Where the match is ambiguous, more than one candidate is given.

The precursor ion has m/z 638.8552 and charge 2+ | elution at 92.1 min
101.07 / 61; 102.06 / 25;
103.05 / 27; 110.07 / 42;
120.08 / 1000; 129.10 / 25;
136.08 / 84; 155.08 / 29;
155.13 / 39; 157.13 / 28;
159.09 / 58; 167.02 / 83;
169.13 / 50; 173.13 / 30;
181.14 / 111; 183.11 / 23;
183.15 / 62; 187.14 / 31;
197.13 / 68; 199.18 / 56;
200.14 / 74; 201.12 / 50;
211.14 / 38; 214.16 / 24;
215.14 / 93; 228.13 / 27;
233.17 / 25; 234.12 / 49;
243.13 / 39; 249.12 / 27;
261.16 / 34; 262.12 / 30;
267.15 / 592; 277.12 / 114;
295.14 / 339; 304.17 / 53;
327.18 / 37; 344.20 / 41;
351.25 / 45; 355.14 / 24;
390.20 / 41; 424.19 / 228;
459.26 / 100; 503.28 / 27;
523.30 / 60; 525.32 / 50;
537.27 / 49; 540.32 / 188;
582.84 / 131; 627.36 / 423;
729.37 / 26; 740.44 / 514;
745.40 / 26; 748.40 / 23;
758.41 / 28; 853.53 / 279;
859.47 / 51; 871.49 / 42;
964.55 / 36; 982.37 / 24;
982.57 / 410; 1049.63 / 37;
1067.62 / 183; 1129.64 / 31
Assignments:
181.14: y1
344.20: y2
540.32: y4
627.36: y5
740.44: y6
853.53: y7
982.57: y8
1129.64: y9
295.14: b2
424.19: b3
537.27: b4
327.18: y2-NH3
523.30: y4-NH3
964.55: y8-H2O
267.15: a2
169.13: int PV-CO
173.13: int LS-CO
183.11: int LS-H2O
197.13: int PV
201.12: int LS
215.14: int EI-CO
243.13: int EI
249.12: int FE-CO
277.12: int FE
390.20: int FEI
503.28: int FEIL
102.06: immonium E
120.08: immonium F
136.08: immonium Y
Possible sequences:
- FFEILSPVYR[Label:13C(6)] [confident]
Modified residues: a heavy SILAC label on R10; Elemental formula: C57[13C]6H91N13O15; Precursor mass error: -0.0 ppm; Cleavages seen: 8 of 9; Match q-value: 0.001; Source protein: Focal adhesion kinase 1 (PTK2, Q05397); Location: 243-252; Organism: Homo sapiens; Order not fixed by the main ion series: P7-V8

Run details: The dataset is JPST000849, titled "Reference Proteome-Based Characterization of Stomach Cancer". Derived from Homo sapiens. Experimental condition: strain: SNU-1; material: cells; health: stomach cancer; fraction: fraction 7. Enzyme used for proteolysis: trypsin. Instrument = Q Exactive; fragmentation = HCD.